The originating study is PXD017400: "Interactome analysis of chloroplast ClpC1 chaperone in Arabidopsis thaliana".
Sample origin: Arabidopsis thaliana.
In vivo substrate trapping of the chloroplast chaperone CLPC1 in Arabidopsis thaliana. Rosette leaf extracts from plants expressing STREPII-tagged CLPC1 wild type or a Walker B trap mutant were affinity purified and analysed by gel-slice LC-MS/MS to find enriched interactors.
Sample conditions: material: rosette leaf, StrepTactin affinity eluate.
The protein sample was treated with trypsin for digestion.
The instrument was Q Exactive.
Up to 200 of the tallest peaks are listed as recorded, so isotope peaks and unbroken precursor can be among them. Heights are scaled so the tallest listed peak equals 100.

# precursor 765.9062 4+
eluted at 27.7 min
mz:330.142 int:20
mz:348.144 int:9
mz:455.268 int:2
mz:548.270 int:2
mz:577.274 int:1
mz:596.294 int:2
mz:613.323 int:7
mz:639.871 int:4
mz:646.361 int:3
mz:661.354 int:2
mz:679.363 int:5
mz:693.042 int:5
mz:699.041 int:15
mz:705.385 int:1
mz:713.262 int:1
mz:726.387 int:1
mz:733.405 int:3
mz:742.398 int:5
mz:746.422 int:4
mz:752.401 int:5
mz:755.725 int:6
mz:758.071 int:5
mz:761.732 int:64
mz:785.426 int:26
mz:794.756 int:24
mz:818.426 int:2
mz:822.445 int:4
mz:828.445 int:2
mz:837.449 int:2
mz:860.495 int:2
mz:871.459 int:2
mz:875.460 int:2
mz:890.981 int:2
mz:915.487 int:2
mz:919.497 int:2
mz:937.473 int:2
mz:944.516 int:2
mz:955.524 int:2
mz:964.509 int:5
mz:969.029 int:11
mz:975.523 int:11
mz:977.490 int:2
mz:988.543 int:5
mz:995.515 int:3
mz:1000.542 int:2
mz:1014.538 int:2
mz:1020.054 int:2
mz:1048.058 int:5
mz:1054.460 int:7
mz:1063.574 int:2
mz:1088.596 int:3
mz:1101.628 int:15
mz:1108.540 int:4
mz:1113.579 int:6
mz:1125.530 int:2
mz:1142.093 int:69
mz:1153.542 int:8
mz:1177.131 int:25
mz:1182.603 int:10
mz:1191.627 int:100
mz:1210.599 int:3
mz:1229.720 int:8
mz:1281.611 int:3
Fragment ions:
  679.36 y6
  746.42 b8
  875.46 b9
  988.54 b10
  1101.63 b11
  1229.72 b12
  822.45 b16++
  890.98 b17++
  919.50 b18++
  613.32 b18+++
  969.03 b19++
  646.36 b19+++
  1048.06 b21++
  699.04 b21+++
  1113.58 b22++
  1142.09 b23++
  761.73 b23+++
  1191.63 b24++
  794.76 b24+++
  661.35 y6-H2O
  548.27 int(PYSIS)
Sequence: AGAGVVKYELLKPTSEHGVTGMGVPYSISI (0.90)
Mods: none | Formula: C138H222N34O42S | Monoisotopic mass: 3059.6002 Da | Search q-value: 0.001 | Residues whose order the peaks leave open: A1-Y8, P13-E16, T20-G21, P25-I30